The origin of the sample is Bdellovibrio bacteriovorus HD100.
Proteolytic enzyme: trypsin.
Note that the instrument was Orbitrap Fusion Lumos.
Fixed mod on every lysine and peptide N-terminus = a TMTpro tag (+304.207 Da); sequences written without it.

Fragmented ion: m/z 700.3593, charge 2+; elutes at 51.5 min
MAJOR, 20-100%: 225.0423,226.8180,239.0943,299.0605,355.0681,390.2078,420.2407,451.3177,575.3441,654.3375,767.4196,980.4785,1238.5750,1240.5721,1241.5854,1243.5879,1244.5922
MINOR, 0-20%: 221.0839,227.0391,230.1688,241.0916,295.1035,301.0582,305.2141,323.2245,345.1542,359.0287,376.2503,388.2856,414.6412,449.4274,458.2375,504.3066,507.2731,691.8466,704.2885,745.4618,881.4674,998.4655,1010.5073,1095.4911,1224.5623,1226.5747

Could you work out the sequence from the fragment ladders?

The neutral mass is 1398.704 Da for the 2+ precursor at m/z 700.3593.

Series: b; read from: N-terminus; start: a proton (1.007):
b1 420.2407: +419.2334 = D with the terminal +304.21
b2 507.2731: +87.0324 = S
b3 654.3375: +147.0644 = F
b4 767.4196: +113.0821 = L/I
b5 881.4674: +114.0478 = N
b6 1010.5073: +129.0399 = E
Mass difference, last b ion to MH+ minus H2O: 371.19 = an open gap

These singly charged ions give only part of the sequence: DSFLNE<gap 371.19>. L stands for leucine or isoleucine, which have the same mass.

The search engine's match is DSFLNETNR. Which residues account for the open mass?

TNR weighs 371.192, for the gap of 371.19.
The whole peptide comes to 1398.706 Da, against 1398.704 measured.

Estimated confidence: high
Annotated peaks:
305.2141 → cleaved tag
390.2078 → y3
420.2407 → b1
507.2731 → b2
654.3375 → b3
691.8466 → precursor-17^2
767.4196 → b4
881.4674 → b5
980.4785 → y8
1010.5073 → b6